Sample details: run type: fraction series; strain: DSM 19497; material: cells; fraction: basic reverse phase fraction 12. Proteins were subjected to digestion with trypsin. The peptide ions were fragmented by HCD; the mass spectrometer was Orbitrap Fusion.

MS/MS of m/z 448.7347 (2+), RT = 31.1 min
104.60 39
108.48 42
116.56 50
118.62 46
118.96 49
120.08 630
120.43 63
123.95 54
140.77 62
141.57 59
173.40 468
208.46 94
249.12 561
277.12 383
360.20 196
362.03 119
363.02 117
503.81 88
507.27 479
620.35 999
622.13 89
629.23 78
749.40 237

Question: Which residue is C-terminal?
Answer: That is arginine (R).

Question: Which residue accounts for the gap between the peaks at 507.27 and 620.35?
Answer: Spacing 113.08 -> leucine or isoleucine (L/I), residue mass 113.08.

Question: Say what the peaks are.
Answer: y3 = 360.20, y4 = 507.27, y5 = 620.35, y6 = 749.40, b2 = 277.12, a2 = 249.12, imm(F) = 120.08

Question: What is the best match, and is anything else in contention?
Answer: FELFANR
Confidence: confident

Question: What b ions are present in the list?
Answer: b2.

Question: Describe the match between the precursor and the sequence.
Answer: Compared with the calculated m/z (448.7349), the error amounts to -0.4 ppm.

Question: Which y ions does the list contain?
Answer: y3, y4, y5 and y6.

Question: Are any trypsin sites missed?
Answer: No, none.